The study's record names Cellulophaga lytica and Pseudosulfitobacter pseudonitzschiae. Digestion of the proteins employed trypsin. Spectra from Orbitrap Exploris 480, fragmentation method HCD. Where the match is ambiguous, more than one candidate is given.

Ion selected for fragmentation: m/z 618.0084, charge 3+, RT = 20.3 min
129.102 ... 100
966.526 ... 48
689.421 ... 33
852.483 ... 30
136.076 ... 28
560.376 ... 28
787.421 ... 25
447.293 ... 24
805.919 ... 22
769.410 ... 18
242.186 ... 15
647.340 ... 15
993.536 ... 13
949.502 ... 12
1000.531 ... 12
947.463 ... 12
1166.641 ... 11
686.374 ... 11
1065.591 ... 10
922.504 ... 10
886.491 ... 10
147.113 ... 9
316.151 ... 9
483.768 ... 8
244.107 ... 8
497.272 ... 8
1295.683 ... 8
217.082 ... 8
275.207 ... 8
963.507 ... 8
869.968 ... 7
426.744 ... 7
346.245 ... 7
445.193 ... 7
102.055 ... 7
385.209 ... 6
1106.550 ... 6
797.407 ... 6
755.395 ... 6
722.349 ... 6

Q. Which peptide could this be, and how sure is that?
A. LKTDVETVNYEITAKK (0.99)

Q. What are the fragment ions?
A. 147.113 (y1) | 275.207 (y2) | 346.245 (y3) | 447.293 (y4) | 560.376 (y5) | 689.421 (y6) | 852.483 (y7) | 426.744 (y7(2+)) | 966.526 (y8) | 483.768 (y8(2+)) | 1065.591 (y9) | 1166.641 (y10) | 1295.683 (y11) | 755.395 (y13(2+)) | 805.919 (y14(2+)) | 869.968 (y15(2+)) | 242.186 (b2) | 686.374 (b6) | 787.421 (b7) | 886.491 (b8) | 1000.531 (b9) | 129.102 (y1-H2O) | 949.502 (y8-NH3) | 797.407 (y14-NH3(2+)) | 769.410 (b7-H2O) | 385.209 (b7-H2O(2+)) | 217.082 (int(TD)) | 316.151 (int(TDV)) | 445.193 (int(TDVE)) | 102.055 (immonium E) | 136.076 (immonium Y)

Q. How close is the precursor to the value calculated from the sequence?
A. Compared with the calculated m/z (618.0069), the error amounts to +2.4 ppm.

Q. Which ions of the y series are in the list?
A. y1, y2, y3, y4, y5, y6, y7, y8, y9, y10, y11, y13, y14 and y15.